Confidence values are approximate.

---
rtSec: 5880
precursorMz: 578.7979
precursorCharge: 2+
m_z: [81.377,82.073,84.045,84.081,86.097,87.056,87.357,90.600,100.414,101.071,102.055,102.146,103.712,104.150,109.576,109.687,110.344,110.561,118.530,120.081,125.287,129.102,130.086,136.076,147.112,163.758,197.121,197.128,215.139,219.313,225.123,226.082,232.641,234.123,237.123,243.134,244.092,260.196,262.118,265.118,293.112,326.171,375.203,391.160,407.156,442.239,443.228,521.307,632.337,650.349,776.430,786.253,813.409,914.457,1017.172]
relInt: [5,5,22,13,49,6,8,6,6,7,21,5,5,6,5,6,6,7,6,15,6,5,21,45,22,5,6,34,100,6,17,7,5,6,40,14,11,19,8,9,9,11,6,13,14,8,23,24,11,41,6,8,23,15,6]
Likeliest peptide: ELTYENFLK (confidence 0.99)
Formula: C54H81N11O17; Calculated mass: 1155.5812 Da; Error: +0.0 ppm; Bonds covered: 6 of 8; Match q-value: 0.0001; Organism: Sparus aurata; Order not shown by the fragments: E1-L2, N6-F7
Assigned peaks: 84.05 Imm-E-H2O, 84.08 Imm-K-NH3, 86.10 Imm-L/I, 87.06 Imm-N, 102.06 a_1, 120.08 Imm-F, 129.10 y_1-H2O, 130.09 y_1-NH3, 136.08 Imm-Y, 147.11 y_1, 215.14 a_2, 225.12 b_2-H2O, 226.08 int(EN-H2O), 234.12 int(NF-CO), 237.12 int(TY-CO), 243.13 b_2, 244.09 int(EN), 260.20 y_2, 262.12 int(NF), 265.12 int(TY), 293.11 int(YE), 326.17 b_3-H2O, 375.20 int(NFL), 391.16 int(ENF), 407.16 int(YEN), 521.31 y_4, 632.34 y_5-H2O, 650.35 y_5, 813.41 y_6, 914.46 y_7

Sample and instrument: organism=Sparus aurata. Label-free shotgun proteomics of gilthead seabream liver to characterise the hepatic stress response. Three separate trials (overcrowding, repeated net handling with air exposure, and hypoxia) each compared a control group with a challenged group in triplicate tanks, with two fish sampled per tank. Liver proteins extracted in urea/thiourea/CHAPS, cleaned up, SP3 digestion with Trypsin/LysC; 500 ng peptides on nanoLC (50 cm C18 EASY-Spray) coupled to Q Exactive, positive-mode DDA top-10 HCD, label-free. Conditions of this sample: material: liver; trial: net handling; time: 45 days. Proteolysis: trypsin. Mass spectrometer: Q Exactive.